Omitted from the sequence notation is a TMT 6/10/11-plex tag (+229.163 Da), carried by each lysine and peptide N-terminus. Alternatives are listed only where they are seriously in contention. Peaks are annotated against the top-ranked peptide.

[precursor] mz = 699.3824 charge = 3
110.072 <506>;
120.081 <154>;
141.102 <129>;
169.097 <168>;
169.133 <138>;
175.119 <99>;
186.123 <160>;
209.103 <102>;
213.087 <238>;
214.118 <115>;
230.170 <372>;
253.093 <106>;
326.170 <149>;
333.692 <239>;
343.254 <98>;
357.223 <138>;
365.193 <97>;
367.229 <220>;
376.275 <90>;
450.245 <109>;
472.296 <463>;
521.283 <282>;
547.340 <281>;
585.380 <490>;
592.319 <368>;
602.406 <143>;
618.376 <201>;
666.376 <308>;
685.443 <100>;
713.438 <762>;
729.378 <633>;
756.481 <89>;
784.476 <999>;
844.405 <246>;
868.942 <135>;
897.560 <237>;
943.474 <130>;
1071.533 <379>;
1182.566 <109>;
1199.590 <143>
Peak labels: y1 (175.12); y4 (450.25); y5 (521.28); y6 (592.32); y7 (729.38); y7++ (365.19); y8 (844.41); y9 (943.47); y11 (1071.53); y12 (1199.59); b1 (343.25); b2 (472.30); b3 (585.38); b4 (713.44); b5 (784.48); b6 (897.56); y12-NH3 (1182.57); y17-NH3++ (868.94); a4 (685.44); a5 (756.48); HA internal (209.10); AAA internal (214.12); DH internal (253.09); imm(H) (110.07); imm(F) (120.08); whole tag (230.17)
Candidate: LELQAIQGAVDHAAAFGR, probability 99%
Calculated mass: 2095.1377 Da | Error: -5.9 ppm | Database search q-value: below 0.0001 | Organism: Equus caballus | Observed mass: 2095.125 Da | Residues whose order the peaks leave open: G8-A9, A15-G17

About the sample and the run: Taxon: Equus caballus. The sample: strain: Warmblood; material: gluteus medius muscle; mixed groups: myofibrillar myopathy and control horses in one TMT10 set; extract: RIPA buffer protein extract, tryptic peptides. Digestion was done with trypsin. The mass spectrometer used for acquisition was Q Exactive HF.